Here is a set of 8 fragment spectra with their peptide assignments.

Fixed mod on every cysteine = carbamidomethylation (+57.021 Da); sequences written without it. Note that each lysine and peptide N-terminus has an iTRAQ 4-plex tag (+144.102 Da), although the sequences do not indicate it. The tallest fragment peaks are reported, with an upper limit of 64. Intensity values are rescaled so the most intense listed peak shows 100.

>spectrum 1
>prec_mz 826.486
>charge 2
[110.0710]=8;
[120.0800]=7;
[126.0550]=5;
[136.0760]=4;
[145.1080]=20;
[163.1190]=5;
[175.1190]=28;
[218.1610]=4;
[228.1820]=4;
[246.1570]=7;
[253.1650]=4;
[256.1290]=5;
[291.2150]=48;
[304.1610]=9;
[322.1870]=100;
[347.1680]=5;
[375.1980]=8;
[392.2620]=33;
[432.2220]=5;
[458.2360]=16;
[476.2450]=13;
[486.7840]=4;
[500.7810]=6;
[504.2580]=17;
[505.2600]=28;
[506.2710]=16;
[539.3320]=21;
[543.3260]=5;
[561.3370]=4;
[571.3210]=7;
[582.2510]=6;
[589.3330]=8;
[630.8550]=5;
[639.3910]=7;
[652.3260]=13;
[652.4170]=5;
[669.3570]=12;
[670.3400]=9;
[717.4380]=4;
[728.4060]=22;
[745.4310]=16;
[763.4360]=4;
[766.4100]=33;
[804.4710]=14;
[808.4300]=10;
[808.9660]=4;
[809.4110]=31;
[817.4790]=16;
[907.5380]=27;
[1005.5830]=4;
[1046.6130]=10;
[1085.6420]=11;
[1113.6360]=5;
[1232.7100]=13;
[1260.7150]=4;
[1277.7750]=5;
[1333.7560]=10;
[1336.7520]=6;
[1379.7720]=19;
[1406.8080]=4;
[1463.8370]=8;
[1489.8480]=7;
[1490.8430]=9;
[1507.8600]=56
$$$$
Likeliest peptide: TETIRPASIFTK
Match confidence: high
Modified residues: only the fixed ones
From protein: Carnitine O-palmitoyltransferase 2, mitochondrial (Cpt2, P52825)
Order not fixed by the main ion series: P6-S8
Fragment annotation:
mz,ion
291.2150,y1 +K
392.2620,y2 +T
539.3320,y3 +F
652.4170,y4 +I
907.5380,y7 +PAS
1277.7750,y10 +TIR
639.3910,y10 2+
1406.8080,y11 +E
246.1570,b1 +T
375.1980,b2 +E
476.2450,b3 +T
589.3330,b4 +I
745.4310,b5 +R
500.7810,b8 2+ +PAS
1113.6360,b9 +I
1260.7150,b10 +F
630.8550,b10 2+
1046.6130,y8-NH3
458.2360,b3-H2O
571.3210,b4-H2O
728.4060,b5-NH3
218.1610,a1
561.3370,a4
717.4380,a5
1085.6420,a9
1232.7100,a10
817.4790,prec-H2O 2+
256.1290,int PAS
120.0800,imm(F)
145.1080,intact tag

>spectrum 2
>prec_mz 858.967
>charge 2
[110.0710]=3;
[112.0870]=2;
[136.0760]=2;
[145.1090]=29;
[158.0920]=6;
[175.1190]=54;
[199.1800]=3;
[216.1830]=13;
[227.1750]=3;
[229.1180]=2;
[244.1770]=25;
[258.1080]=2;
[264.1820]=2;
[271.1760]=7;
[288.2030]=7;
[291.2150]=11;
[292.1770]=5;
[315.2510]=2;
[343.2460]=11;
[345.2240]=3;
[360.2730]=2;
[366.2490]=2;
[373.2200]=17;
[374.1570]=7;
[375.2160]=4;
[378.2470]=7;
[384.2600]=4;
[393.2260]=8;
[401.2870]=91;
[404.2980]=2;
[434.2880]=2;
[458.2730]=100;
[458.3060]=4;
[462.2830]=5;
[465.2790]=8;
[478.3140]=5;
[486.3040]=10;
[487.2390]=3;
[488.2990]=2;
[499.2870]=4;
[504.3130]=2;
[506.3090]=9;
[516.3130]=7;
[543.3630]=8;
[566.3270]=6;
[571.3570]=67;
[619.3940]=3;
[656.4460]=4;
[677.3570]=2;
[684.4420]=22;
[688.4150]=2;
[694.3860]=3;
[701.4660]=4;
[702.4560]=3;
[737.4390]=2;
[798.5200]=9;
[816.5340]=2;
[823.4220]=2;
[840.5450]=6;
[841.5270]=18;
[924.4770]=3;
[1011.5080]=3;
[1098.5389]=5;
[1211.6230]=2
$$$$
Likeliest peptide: FTLLSSTEQTSSK
Match confidence: fairly high
Modified residues: only the fixed ones
From protein: Dynein axonemal heavy chain 7 (Dnah7c, A0A087WR13)
Order not fixed by the main ion series: none
Fragment annotation:
mz,ion
291.2150,y1 +K
378.2470,y2 +S
465.2790,y3 +S
566.3270,y4 +T
694.3860,y5 +Q
823.4220,y6 +E
924.4770,y7 +T
1011.5080,y8 +S
1098.5389,y9 +S
1211.6230,y10 +L
292.1770,b1 +F
393.2260,b2 +T
506.3090,b3 +L
619.3940,b4 +L
677.3570,y5-NH3
375.2160,b2-H2O
488.2990,b3-H2O
688.4150,b5-H2O
264.1820,a1
478.3140,a3
145.1090,intact tag

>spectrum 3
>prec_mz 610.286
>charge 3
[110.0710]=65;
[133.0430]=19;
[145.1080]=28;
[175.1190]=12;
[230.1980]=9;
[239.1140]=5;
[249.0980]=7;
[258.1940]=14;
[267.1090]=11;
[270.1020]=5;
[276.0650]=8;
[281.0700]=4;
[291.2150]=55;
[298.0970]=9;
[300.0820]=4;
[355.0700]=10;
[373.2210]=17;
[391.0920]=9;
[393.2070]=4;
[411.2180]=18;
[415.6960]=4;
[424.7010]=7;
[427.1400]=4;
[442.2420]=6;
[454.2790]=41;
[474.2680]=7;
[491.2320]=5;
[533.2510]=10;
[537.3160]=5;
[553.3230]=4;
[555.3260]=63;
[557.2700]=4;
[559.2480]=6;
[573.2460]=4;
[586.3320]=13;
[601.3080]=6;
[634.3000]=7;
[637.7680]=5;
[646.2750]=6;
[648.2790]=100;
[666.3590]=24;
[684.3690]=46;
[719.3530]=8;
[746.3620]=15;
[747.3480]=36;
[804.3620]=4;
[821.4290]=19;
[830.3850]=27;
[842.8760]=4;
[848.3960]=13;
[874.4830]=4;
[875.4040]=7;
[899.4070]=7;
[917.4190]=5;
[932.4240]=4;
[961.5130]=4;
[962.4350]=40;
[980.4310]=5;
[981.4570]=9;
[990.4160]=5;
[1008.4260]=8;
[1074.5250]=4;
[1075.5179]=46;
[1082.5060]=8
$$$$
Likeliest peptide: IDCDVTCHETYK
Match confidence: high
Modified residues: only the fixed ones
From protein: Kunitz-type protease inhibitor 4 (Spint4, Q9D263)
Order not fixed by the main ion series: none
Fragment annotation:
mz,ion
291.2150,y1 +K
454.2790,y2 +Y
555.3260,y3 +T
684.3690,y4 +E
821.4290,y5 +H
411.2180,y5 2+
981.4570,y6 +C
491.2320,y6 2+
1082.5060,y7 +T
258.1940,b1 +I
373.2210,b2 +D
533.2510,b3 +C
648.2790,b4 +D
747.3480,b5 +V
848.3960,b6 +T
1008.4260,b7 +C
573.2460,b8 2+ +H
637.7680,b9 2+ +E
537.3160,y3-H2O
666.3590,y4-H2O
830.3850,b6-H2O
990.4160,b7-H2O
230.1980,a1
719.3530,a5
980.4310,a7
239.1140,int HE-CO
249.0980,int HE-H2O
267.1090,int HE
270.1020,int CH-CO
276.0650,int DC
298.0970,int CH
391.0920,int DCD
427.1400,int CHE
110.0710,imm(H)
133.0430,imm(C(cam))
145.1080,intact tag

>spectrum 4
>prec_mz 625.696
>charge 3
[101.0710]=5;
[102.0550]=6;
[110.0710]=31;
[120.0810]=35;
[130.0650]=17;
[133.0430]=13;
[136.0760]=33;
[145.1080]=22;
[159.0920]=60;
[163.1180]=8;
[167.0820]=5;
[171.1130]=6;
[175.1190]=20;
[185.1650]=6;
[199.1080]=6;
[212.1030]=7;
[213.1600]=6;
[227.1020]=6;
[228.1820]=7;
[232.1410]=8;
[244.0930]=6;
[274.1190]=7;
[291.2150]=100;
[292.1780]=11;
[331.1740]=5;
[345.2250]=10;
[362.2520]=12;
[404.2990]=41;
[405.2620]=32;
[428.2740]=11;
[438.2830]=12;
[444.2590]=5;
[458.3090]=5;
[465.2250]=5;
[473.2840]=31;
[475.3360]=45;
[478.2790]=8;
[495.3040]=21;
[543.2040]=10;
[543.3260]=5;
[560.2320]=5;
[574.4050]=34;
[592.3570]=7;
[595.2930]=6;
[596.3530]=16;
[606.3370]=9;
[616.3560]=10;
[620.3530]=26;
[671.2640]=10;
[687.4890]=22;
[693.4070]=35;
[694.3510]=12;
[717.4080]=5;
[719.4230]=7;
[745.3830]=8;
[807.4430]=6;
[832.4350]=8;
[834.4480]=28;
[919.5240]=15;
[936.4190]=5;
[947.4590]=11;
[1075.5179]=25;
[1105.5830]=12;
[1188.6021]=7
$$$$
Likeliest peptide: FIPNTDDQIIVALK
Match confidence: high
Modified residues: only the fixed ones
From protein: Soluble calcium-activated nucleotidase 1 (Cant1, Q8VCF1)
Order not fixed by the main ion series: P3-N4
Fragment annotation:
mz,ion
291.2150,y1 +K
404.2990,y2 +L
475.3360,y3 +A
574.4050,y4 +V
687.4890,y5 +I
292.1780,b1 +F
405.2620,b2 +I
616.3560,b4 +PN
717.4080,b5 +T
832.4350,b6 +D
947.4590,b7 +D
1075.5179,b8 +Q
1188.6021,b9 +I
458.3090,y3-NH3
543.2040,int PNTDD
671.2640,int PNTDDQ
101.0710,imm(Q)
120.0810,imm(F)
145.1080,intact tag

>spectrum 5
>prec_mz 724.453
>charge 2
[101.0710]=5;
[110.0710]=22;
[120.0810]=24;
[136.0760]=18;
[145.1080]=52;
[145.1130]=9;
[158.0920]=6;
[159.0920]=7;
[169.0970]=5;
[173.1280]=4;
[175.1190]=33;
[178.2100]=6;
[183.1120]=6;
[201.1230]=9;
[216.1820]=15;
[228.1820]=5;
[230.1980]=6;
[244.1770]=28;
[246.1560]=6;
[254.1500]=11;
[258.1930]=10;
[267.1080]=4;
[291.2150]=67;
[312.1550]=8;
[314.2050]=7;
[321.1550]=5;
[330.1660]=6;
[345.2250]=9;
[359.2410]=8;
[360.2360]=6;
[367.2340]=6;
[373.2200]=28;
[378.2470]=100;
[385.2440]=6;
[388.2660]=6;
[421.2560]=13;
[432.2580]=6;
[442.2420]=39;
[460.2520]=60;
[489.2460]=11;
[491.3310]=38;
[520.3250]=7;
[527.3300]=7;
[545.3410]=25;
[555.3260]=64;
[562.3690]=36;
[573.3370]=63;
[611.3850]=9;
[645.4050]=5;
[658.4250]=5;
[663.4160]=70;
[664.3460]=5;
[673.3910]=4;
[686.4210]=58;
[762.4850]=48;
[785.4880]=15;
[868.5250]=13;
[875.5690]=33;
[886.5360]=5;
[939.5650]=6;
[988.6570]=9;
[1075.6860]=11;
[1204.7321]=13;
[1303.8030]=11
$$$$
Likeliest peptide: VESLLVTAISK
Match confidence: high
Modified residues: only the fixed ones
From protein: ATP-dependent RNA helicase DHX15 (Dhx15, O35286)
Order not fixed by the main ion series: none
Fragment annotation:
mz,ion
291.2150,y1 +K
378.2470,y2 +S
491.3310,y3 +I
562.3690,y4 +A
663.4160,y5 +T
762.4850,y6 +V
875.5690,y7 +L
988.6570,y8 +L
1075.6860,y9 +S
1204.7321,y10 +E
244.1770,b1 +V
373.2200,b2 +E
460.2520,b3 +S
573.3370,b4 +L
686.4210,b5 +L
785.4880,b6 +V
886.5360,b7 +T
360.2360,y2-H2O
545.3410,y4-NH3
645.4050,y5-H2O
442.2420,b3-H2O
555.3260,b4-H2O
868.5250,b7-H2O
939.5650,b8-H2O
216.1820,a1
345.2250,a2
432.2580,a3
658.4250,a5
173.1280,int SL-CO
183.1120,int SL-H2O
201.1230,int SL
312.1550,int ESL-H2O
314.2050,int SLL
330.1660,int ESL
385.2440,int LVTA
145.1080,intact tag

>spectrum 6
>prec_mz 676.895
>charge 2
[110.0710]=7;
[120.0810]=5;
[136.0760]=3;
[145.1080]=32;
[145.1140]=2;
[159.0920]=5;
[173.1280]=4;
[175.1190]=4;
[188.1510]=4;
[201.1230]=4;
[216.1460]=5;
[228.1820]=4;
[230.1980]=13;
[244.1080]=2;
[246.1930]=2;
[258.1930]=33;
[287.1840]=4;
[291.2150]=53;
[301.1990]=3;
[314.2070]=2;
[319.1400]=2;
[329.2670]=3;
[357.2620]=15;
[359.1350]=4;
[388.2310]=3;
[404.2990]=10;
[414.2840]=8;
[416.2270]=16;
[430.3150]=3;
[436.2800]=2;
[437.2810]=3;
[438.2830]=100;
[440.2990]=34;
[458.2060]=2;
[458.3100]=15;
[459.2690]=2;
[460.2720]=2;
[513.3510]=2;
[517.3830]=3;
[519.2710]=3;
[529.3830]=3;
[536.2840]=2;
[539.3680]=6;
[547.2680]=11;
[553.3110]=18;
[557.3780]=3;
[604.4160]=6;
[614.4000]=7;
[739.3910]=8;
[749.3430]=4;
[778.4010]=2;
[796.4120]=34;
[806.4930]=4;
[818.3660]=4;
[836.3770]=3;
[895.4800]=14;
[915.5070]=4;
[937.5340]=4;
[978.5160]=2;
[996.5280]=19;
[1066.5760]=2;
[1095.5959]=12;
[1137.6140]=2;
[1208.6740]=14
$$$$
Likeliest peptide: LVTVGWDFK
Match confidence: high
Modified residues: only the fixed ones
From protein: Guanine nucleotide-exchange factor SEC12 (Preb, Q9WUQ2)
Order not fixed by the main ion series: none
Fragment annotation:
mz,ion
291.2150,y1 +K
438.2830,y2 +F
553.3110,y3 +D
739.3910,y4 +W
796.4120,y5 +G
895.4800,y6 +V
996.5280,y7 +T
1095.5959,y8 +V
258.1930,b1 +L
357.2620,b2 +V
458.3100,b3 +T
557.3780,b4 +V
614.4000,b5 +G
915.5070,b7 +WD
536.2840,y3-NH3
778.4010,y5-H2O
978.5160,y7-H2O
440.2990,b3-H2O
539.3680,b4-H2O
230.1980,a1
329.2670,a2
430.3150,a3
529.3830,a4
173.1280,int VT-CO
201.1230,int VT
244.1080,int GW
359.1350,int GWD
458.2060,int VGWD
120.0810,imm(F)
159.0920,imm(W)
145.1080,intact tag

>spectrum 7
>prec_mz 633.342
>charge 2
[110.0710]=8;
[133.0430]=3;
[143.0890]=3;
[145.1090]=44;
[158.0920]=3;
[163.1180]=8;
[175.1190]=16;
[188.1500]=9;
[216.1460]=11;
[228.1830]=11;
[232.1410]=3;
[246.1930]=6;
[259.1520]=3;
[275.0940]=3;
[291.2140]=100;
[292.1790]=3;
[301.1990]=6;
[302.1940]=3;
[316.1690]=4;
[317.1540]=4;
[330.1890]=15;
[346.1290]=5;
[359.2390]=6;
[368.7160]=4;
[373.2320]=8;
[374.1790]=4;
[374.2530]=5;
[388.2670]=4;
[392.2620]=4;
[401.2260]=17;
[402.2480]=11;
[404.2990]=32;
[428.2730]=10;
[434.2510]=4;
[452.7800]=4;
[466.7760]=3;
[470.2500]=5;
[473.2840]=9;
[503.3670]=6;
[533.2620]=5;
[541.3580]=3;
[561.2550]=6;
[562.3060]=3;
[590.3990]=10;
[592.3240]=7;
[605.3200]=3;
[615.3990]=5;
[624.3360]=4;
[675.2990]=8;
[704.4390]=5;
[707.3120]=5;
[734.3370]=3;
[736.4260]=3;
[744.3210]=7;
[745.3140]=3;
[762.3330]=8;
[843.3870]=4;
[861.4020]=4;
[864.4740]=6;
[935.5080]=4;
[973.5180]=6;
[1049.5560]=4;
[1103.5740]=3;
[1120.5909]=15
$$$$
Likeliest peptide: NDSYTLHK
Match confidence: fairly high
Modified residues: only the fixed ones
From protein: 26S proteasome regulatory subunit 8 (Psmc5, P62196)
Order not fixed by the main ion series: S3-T5
Fragment annotation:
mz,ion
291.2140,y1 +K
428.2730,y2 +H
541.3580,y3 +L
259.1520,b1 +N
374.1790,b2 +D
707.3120,b5-H2O
624.3360,prec-H2O 2+
110.0710,imm(H)
145.1090,intact tag

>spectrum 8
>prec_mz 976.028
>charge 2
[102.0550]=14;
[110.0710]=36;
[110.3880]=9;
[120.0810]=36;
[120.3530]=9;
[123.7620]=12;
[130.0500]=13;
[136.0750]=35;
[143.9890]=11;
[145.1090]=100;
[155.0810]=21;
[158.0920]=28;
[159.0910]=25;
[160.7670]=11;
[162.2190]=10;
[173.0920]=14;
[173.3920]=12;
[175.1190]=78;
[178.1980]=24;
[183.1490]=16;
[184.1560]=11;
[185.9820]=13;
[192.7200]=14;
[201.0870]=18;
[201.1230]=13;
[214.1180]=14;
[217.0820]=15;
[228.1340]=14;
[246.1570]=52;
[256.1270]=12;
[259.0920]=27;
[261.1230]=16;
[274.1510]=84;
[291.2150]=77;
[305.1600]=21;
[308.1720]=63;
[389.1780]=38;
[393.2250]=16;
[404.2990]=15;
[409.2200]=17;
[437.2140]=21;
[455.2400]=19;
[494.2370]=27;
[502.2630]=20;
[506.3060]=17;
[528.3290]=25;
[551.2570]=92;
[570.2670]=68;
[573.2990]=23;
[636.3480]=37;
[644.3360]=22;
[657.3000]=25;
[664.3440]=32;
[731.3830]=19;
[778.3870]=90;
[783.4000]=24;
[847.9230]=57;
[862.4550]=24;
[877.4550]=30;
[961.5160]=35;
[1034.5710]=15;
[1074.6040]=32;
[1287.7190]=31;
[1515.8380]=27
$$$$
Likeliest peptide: EYGGLNVLVNNAGIAFR
Match confidence: high
Modified residues: only the fixed ones
From protein: Carbonyl reductase [NADPH] 3 (Cbr3, Q8K354)
Order not fixed by the main ion series: N10-G13, A15-F16
Fragment annotation:
mz,ion
175.1190,y1 +R
393.2250,y3 +AF
506.3060,y4 +I
862.4550,y8
961.5160,y9 +V
1074.6040,y10 +L
1287.7190,y12 +NV
274.1510,b1 +E
437.2140,b2 +Y
494.2370,b3 +G
551.2570,b4 +G
664.3440,b5 +L
778.3870,b6 +N
877.4550,b7 +V
158.0920,y1-NH3
305.1600,y2-NH3
731.3830,y7-NH3
246.1570,a1
409.2200,a2
636.3480,a5
214.1180,int NV
228.1340,int LN
102.0550,imm(E)
120.0810,imm(F)
136.0750,imm(Y)
145.1090,intact tag

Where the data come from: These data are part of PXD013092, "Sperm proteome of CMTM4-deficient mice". The analysed material came from Mus musculus. The proteins were cleaved with trypsin. Mass spectrometer: Q Exactive.